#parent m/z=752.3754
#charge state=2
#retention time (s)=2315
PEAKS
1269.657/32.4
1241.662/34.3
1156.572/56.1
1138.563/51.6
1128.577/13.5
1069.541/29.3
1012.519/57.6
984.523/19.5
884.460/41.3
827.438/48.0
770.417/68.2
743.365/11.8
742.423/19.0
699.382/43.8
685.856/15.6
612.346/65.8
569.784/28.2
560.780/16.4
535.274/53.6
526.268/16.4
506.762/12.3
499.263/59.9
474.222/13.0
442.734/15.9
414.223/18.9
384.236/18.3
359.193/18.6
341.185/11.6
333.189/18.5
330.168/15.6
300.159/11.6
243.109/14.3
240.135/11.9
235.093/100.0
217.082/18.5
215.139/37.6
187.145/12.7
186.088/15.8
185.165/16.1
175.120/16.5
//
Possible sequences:
- RVQDLSAGGQGSLTD - high
Modifications: none; Formula: C60H102N20O25; Precursor error: +2.5 ppm; Taxon: Homo sapiens; Cleavage: one end was not made by the enzyme; Residues whose order the peaks leave open: R1-Q3
Fragment assignments: 235.093 -> y2, 770.417 -> b7, 612.346 -> b5, 499.263 -> b4, 1012.519 -> b10, 1156.572 -> b12, 535.274 -> b11 2+, 1138.563 -> b12-H2O, 827.438 -> b8, 699.382 -> b6, 884.460 -> b9, 215.139 -> int. LT, 1241.662 -> a13, 1269.657 -> b13, 1069.541 -> b11, 569.784 -> b12-H2O 2+, 984.523 -> a10, 742.423 -> a7, 414.223 -> b8 2+, 359.193 -> int. GSLT, 217.082 -> y2-H2O, 384.236 -> b3, 526.268 -> b11-H2O 2+, 442.734 -> b9 2+, 186.088 -> int. GQ, 330.168 -> y3-H2O, 685.856 -> b14 2+, 243.109 -> int. GGQ, 1128.577 -> a12, 474.222 -> y5-H2O, 187.145 -> int. LT-CO, 506.762 -> b10 2+, 743.365 -> precursor-H2O 2+

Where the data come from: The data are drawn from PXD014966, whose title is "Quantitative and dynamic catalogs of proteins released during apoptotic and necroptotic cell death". This one is from Homo sapiens. Recorded for this sample: time: 3 h; method: label-free. For digestion, trypsin was used. Tandem mass spectra were obtained by HCD.